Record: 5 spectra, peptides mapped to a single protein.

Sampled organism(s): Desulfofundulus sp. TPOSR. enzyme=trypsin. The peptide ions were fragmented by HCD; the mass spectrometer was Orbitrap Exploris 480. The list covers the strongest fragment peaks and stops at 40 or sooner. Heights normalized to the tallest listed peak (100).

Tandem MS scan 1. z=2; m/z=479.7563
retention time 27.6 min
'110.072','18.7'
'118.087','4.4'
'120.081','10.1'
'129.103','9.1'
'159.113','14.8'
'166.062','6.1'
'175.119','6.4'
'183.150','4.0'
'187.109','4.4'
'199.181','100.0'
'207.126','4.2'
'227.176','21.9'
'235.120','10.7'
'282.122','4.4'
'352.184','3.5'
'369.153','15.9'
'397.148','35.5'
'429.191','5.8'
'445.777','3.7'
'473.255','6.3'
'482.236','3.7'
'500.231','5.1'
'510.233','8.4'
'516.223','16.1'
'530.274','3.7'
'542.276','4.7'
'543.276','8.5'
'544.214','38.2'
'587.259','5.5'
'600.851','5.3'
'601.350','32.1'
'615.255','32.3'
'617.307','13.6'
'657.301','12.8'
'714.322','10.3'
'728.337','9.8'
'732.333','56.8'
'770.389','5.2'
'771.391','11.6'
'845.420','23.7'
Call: LLDSGHFAV
Chance of being right: 0.99
Ion assignments: 118.09 -> y1; 473.26 -> y4; 530.27 -> y5; 617.31 -> y6; 732.33 -> y7; 845.42 -> y8; 227.18 -> b2; 770.39 -> b7; 714.32 -> y7-H2O; 199.18 -> a2; 282.12 -> int(SGH); 397.15 -> int(DSGH); 429.19 -> int(SGHF); 110.07 -> imm(H); 120.08 -> imm(F)

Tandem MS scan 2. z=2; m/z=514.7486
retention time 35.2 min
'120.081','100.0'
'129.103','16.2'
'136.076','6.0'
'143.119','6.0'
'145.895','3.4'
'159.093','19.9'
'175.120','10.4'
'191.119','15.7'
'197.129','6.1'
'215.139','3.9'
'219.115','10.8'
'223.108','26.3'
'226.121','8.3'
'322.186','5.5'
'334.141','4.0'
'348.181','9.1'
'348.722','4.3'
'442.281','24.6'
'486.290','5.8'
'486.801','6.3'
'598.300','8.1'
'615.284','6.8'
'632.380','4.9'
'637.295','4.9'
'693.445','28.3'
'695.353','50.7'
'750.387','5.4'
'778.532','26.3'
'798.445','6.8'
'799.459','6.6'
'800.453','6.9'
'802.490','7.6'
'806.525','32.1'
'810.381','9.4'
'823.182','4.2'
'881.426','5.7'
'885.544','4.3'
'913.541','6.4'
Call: FADPFEFR
Chance of being right: 0.99
Ion assignments: 175.12 -> y1; 322.19 -> y2; 598.30 -> y4; 695.35 -> y5; 348.18 -> y5(2+); 810.38 -> y6; 881.43 -> y7; 219.12 -> b2; 334.14 -> b3; 191.12 -> a2; 120.08 -> imm(F)

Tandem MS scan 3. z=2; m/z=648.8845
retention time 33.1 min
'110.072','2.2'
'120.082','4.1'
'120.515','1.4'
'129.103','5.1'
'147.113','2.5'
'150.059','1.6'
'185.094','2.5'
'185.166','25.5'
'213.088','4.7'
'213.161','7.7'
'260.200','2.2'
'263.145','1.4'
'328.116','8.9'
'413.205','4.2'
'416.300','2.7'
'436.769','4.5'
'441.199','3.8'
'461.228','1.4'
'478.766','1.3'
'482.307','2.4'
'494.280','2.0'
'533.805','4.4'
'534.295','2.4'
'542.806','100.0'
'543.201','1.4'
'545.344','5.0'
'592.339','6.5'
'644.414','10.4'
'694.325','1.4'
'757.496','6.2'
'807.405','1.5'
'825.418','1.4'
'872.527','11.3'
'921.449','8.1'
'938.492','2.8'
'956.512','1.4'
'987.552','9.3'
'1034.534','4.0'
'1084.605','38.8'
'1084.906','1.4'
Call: IVPDDIVERLK
Chance of being right: 0.99
Ion assignments: 147.11 -> y1; 260.20 -> y2; 416.30 -> y3; 545.34 -> y4; 644.41 -> y5; 757.50 -> y6; 872.53 -> y7; 436.77 -> y7(2+); 987.55 -> y8; 494.28 -> y8(2+); 1084.61 -> y9; 542.81 -> y9(2+); 592.34 -> y10(2+); 213.16 -> b2; 129.10 -> y1-H2O; 533.81 -> y9-H2O(2+); 534.30 -> y9-NH3(2+); 185.17 -> a2; 185.09 -> int(PD-CO); 213.09 -> int(PD); 328.12 -> int(PDD); 441.20 -> int(PDDI)

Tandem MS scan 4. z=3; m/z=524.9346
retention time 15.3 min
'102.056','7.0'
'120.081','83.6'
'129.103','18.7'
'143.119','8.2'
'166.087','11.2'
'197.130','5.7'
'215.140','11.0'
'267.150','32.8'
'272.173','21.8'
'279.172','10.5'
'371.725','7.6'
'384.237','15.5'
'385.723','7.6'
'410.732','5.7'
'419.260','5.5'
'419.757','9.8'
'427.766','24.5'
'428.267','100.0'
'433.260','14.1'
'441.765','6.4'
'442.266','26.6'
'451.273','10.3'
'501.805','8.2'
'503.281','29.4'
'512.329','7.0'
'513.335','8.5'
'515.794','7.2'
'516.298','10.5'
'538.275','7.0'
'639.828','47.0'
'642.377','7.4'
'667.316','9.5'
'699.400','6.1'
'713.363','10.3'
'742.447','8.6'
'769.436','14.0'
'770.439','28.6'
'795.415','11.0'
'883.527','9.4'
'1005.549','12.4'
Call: FFSGEPIKEHEPR
Chance of being right: 0.99
Ion assignments: 272.17 -> y2; 538.28 -> y4; 667.32 -> y5; 795.42 -> y6; 1005.55 -> y8; 503.28 -> y8(2+); 639.83 -> y11(2+); 713.36 -> y12(2+); 267.15 -> a2; 102.06 -> imm(E); 120.08 -> imm(F)

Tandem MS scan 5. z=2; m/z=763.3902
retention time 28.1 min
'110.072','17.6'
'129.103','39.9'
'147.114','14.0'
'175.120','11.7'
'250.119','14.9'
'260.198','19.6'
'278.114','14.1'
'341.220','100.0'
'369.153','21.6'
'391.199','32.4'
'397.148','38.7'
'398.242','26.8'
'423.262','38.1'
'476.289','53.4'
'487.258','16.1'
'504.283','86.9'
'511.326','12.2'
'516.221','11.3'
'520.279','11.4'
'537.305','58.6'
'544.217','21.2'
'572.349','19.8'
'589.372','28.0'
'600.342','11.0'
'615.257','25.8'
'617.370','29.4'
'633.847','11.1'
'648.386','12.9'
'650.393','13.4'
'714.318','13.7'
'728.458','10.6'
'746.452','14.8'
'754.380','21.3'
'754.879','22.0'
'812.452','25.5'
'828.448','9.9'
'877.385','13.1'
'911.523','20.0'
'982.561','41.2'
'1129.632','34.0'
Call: DSGHFAVTAEIGPPK
Chance of being right: 0.99
Ion assignments: 147.11 -> y1; 341.22 -> y3; 398.24 -> y4; 511.33 -> y5; 812.45 -> y8; 911.52 -> y9; 982.56 -> y10; 1129.63 -> y11; 633.85 -> y12(2+); 397.15 -> b4; 544.22 -> b5; 615.26 -> b6; 714.32 -> b7; 129.10 -> y1-H2O; 369.15 -> a4; 516.22 -> a5; 754.38 -> parent-H2O(2+); 754.88 -> parent-NH3(2+); 110.07 -> imm(H)

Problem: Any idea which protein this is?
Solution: Methylenetetrahydrofolate reductase (SAMN02745219_00964, A0A1M6DLP4, Desulfofundulus thermosubterraneus).

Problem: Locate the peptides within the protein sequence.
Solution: LLDSGHFAV (10-18), DSGHFAVTAEIGPPK (12-26), FFSGEPIKEHEPR (144-156), FADPFEFR (166-173), IVPDDIVERLK (241-251).

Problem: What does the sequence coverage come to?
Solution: 16% of the sequence (49 out of 307 residues).